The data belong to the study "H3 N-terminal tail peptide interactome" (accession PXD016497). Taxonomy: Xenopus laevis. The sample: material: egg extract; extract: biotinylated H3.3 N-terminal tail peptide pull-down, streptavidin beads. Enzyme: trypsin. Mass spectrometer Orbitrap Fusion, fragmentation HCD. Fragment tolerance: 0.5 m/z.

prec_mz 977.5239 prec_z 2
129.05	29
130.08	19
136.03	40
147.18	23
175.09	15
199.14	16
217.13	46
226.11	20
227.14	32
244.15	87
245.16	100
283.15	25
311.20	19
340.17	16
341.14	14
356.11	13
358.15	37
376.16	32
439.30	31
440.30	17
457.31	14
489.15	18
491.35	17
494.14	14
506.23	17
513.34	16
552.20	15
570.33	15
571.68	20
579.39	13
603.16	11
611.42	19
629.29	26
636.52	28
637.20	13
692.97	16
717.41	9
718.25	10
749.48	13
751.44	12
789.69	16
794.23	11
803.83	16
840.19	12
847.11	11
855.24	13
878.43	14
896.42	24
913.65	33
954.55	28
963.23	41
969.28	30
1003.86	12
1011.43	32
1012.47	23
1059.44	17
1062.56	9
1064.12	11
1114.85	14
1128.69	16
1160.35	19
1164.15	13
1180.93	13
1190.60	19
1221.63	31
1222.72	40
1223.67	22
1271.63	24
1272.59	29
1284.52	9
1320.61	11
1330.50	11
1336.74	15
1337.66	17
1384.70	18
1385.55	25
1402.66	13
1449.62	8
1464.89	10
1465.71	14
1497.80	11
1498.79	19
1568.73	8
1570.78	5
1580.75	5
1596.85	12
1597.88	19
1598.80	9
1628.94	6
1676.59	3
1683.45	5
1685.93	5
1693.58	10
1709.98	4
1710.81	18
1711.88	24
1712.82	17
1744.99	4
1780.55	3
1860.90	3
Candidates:
  RLQEANAIDMEIIVNPK - 0.99
Calculated mass: 1953.0353 Da | Share of listed intensity explained: 29% | Backbone bonds with an ion: 8 of 16 | Order not fixed by the main ion series: R1-I8, M10-E11
Peaks accounted for: 129.05 (a1 or y1-H2O) | 147.18 (y1) | 226.11 (y2-H2O) | 227.14 (y2-NH3) | 244.15 (y2) | 340.17 (y3-H2O) | 358.15 (y3) | 439.30 (y4-H2O) | 457.31 (y4) | 570.33 (y5) | 636.52 (b11^2) | 692.97 (b12^2) | 878.43 (b8-H2O) | 896.42 (b8) | 1011.43 (b9) | 1012.47 (b9 13C) | 1271.63 (b11) | 1384.70 (b12) | 1497.80 (b13) | 1596.85 (b14) | 1710.81 (b15) | 1711.88 (b15 13C)